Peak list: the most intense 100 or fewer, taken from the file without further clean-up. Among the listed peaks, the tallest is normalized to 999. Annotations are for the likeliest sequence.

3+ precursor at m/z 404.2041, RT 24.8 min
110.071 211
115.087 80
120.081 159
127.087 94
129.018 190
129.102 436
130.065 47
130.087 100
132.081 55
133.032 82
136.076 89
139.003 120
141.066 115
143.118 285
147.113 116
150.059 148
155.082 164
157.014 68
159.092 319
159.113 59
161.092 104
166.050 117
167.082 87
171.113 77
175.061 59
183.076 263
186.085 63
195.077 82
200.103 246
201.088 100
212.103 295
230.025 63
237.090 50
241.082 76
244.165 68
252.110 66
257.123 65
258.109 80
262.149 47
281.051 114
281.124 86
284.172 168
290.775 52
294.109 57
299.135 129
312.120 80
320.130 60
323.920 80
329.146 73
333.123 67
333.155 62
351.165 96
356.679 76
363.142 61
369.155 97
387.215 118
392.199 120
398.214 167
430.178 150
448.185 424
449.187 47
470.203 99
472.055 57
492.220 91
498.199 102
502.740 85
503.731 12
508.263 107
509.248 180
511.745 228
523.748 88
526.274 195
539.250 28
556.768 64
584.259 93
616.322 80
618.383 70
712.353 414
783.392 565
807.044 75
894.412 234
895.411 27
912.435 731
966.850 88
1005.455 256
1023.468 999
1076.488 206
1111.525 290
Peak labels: 147.113 y1 +K | 284.172 y2 +H | 398.214 y3 +N | 526.274 y4 +Q | 712.353 y5 +W | 356.679 y5++ | 783.392 y6 +A | 392.199 y6++ | 912.435 y7 +E | 1111.525 y9 +AQ | 171.113 b2 +VA | 129.102 y1-H2O | 130.087 y1-NH3 | 508.263 y4-H2O | 509.248 y4-NH3 | 894.412 y7-H2O | 1023.468 y8-NH3 | 511.745 y8-H2O++ | 523.748 b9-H2O++ | 143.118 a2 | 183.076 internal-EA-H2O | 200.103 internal-AQ | 201.088 internal-EA | 252.110 internal-NH | 258.109 internal-QE | 329.146 internal-AQE | 110.071 imm H | 159.092 imm W | 895.411 y7-H2O isotope
What it could be:
* VAQEAWQNHK: almost certain, 99%
Calculated monoisotopic mass: 1209.5891 Da
Cleavages seen: 9 of 9
Source protein: Ubiquitin carboxyl-terminal hydrolase 11 (USP11, P51784)
Measured neutral mass: 1209.590 Da
Order not fixed by the main ion series: none

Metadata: Origin (species): Homo sapiens. Recorded for this sample: material: primary tumor tissue (colon); clinical group: gastrointestinal stromal tumor; extract: HLA class I peptides (W6/32 immunoprecipitation). No protease digestion was performed before the peptides were measured. Measurements were performed with Orbitrap Ascend as the instrument.